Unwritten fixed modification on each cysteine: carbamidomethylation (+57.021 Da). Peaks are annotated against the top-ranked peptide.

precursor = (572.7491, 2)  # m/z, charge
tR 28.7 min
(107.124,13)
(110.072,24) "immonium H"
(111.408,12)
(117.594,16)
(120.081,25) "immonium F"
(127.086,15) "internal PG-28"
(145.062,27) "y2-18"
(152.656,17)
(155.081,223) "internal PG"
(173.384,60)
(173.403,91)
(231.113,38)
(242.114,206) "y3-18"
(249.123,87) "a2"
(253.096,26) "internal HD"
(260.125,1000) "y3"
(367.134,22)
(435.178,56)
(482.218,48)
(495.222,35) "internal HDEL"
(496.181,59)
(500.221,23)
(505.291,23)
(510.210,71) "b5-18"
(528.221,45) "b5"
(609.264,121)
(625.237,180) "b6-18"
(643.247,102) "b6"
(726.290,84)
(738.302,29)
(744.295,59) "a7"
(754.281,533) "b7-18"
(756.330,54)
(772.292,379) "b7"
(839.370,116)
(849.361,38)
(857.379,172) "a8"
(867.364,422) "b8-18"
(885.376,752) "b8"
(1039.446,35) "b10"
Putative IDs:
* EFGGHDELPGS (0.99)
Modifications: none
Elemental formula: C49H69N13O19
Share of listed intensity explained: 83%
Backbone bonds with an ion: 5 of 10
From protein: 6-phosphogluconate dehydrogenase, NADP(+)-dependent, decarboxylating (gndA, A0A0D8FRN7)
Location: 327-337
Precursor neutral mass: 1143.484 Da

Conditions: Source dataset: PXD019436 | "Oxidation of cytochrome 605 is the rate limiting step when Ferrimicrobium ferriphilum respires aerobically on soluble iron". Derived from Ferrimicrobium acidiphilum DSM 19497. The sample: run type: fraction series; strain: DSM 19497; material: cells; fraction: basic reverse phase fraction 02. Proteins were subjected to digestion with trypsin. Instrument = Orbitrap Fusion; fragmentation = HCD.